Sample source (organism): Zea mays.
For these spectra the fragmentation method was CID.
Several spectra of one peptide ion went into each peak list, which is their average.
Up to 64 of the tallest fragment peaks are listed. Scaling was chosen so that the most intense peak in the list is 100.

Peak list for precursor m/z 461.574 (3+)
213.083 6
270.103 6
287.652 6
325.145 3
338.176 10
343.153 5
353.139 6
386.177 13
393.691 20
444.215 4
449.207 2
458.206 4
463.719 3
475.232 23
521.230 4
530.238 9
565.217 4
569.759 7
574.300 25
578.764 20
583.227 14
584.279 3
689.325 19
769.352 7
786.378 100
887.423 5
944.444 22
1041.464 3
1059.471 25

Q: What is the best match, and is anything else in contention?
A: {"LLPDGTPDVHYR": "confident"}

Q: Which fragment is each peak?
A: y2+ at 338.176 | y3+ at 475.232 | y4+ at 574.300 | y4++ at 287.652 | y5+ at 689.325 | y6+ at 786.378 | y6++ at 393.691 | y7+ at 887.423 | y7++ at 444.215 | y8+ at 944.444 | y9+ at 1059.471 | y9++ at 530.238 | y10++ at 578.764 | y10+++ at 386.177 | y3-NH3+ at 458.206 | y6-NH3+ at 769.352 | y8-H2O++ at 463.719 | y9-H2O+ at 1041.464 | y9-H2O++ at 521.230 | y10-H2O++ at 569.759 | internal PD at 213.083 | internal PDG at 270.103 | internal PDVH at 449.207 | internal PDGTPD at 583.227